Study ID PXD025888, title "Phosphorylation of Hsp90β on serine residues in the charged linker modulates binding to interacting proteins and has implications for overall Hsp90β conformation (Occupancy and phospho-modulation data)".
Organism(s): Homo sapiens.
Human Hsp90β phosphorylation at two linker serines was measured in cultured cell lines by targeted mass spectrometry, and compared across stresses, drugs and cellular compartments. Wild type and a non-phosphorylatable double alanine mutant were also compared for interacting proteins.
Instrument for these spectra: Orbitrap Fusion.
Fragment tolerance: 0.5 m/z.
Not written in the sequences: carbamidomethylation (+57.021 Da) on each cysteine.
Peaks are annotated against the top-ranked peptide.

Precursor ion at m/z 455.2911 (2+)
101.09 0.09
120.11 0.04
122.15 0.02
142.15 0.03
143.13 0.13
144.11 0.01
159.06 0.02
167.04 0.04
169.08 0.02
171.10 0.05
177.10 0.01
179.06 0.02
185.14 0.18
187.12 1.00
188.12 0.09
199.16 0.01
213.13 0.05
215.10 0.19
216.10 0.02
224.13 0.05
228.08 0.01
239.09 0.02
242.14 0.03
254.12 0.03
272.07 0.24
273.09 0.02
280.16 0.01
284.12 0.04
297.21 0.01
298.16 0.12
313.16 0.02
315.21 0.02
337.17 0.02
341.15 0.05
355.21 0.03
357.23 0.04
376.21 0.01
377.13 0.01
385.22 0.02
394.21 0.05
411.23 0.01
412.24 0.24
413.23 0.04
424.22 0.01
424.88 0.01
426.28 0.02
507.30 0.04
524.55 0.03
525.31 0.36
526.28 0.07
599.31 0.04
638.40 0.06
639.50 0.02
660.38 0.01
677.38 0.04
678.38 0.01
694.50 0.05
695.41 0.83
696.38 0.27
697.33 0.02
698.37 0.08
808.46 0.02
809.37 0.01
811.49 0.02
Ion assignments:
y1	185.14
y2	242.14
y3	355.21
y4	412.24
y5	525.31
y6	638.40
y7	695.41
y8	808.46
b2	215.10
b3	272.07
y1-18	167.04
y2-18	224.13
y3-18	337.17
y4-18	394.21
y5-18	507.30
y7-18	677.38
b3-18	254.12
a2	187.12
a4	357.23
y4 M+1	413.23
y5 M+1	526.28
y6 M+1	639.50
y7 M+1	696.38
y8 M+1	809.37
Rank 1: TLGILGLGR[+10.0083]
ID confidence: 99%
PTMs: a heavy SILAC label on R9; Mass error: -0.7 ppm; Bonds covered: 8 of 8; Measured neutral mass: 908.568 Da; Residues whose order the peaks leave open: none